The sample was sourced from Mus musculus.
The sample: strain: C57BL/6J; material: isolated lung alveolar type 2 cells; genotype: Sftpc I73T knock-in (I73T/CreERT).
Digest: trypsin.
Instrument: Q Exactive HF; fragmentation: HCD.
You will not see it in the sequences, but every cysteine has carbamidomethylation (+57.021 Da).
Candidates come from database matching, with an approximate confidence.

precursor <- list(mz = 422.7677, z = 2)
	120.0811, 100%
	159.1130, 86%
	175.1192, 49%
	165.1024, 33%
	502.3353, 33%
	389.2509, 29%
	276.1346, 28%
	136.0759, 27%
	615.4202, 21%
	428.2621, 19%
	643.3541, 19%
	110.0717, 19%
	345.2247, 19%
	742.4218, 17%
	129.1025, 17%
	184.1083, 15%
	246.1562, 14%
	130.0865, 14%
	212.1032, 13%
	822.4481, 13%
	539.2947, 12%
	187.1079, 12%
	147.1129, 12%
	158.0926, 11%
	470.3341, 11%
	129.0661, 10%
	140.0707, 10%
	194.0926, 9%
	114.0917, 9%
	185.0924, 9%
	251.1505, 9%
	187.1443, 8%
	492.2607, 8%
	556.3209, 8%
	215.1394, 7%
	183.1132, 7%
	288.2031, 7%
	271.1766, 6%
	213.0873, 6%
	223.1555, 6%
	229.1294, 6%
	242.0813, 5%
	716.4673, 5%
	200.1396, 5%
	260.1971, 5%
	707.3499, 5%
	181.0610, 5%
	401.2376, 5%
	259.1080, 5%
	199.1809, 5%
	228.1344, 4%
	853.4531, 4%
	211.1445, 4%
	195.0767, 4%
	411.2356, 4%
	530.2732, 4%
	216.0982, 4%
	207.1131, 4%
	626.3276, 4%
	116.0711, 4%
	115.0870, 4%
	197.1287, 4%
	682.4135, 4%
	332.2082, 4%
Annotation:
- 158.0926: y1-NH3
- 175.1192: y1
- 212.1032: b2-H2O
- 213.0873: b2-NH3
- 271.1766: y2-NH3
- 288.2031: y2
- 389.2509: y3
- 502.3353: y4
- 615.4202: y5
- 716.4673: y6
Interpretation: QTIITLR
P(correct): 99%
Modified residues: none
Chemical formula: C37H69N11O11
Theoretical neutral mass: 843.5178 Da
Matched intensity: 21%
Bonds covered: 6 of 6
Protein: Ras GTPase-activating-like protein IQGAP2 (Iqgap2, Q3UQ44)
Protein positions: 232-238
Taxon: Mus musculus
Order not shown by the fragments: none